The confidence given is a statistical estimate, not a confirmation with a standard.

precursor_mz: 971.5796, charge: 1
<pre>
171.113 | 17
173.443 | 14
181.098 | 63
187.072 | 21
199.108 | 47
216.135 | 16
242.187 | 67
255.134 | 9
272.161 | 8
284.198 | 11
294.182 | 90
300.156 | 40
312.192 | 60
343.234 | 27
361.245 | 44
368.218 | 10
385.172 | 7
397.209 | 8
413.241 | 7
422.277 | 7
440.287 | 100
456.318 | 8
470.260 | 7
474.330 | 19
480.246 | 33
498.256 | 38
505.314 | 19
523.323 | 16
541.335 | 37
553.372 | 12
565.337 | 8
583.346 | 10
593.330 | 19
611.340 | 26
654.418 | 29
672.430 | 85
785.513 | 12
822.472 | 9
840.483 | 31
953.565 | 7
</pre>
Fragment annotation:
361.245,y3
474.330,y4
672.430,y6
785.513,y7
187.072,b2
300.156,b3
397.209,b4
498.256,b5
611.340,b6
840.483,b8
343.234,y3-H2O
456.318,y4-H2O
654.418,y6-H2O
480.246,b5-H2O
593.330,b6-H2O
822.472,b8-H2O
272.161,a3
470.260,a5
583.346,a6
953.565,precursor-H2O
294.182,int. IPT-H2O
312.192,int. IPT
440.287,int. PTLK
541.335,int. PTLKT
ID: GEIPTLKTL [99%]
Elemental formula: C44H78N10O14
Calculated monoisotopic mass: 970.5699 Da
Explained intensity: 70%
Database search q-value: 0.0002
Source protein: S-phase kinase-associated protein 2 (SKP2, Q13309)
Observed mass: 970.572 Da

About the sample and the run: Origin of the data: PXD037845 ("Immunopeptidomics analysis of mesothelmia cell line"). Sample: Homo sapiens. Undigested sample; no protease applied. For these measurements the instrument was Orbitrap Fusion.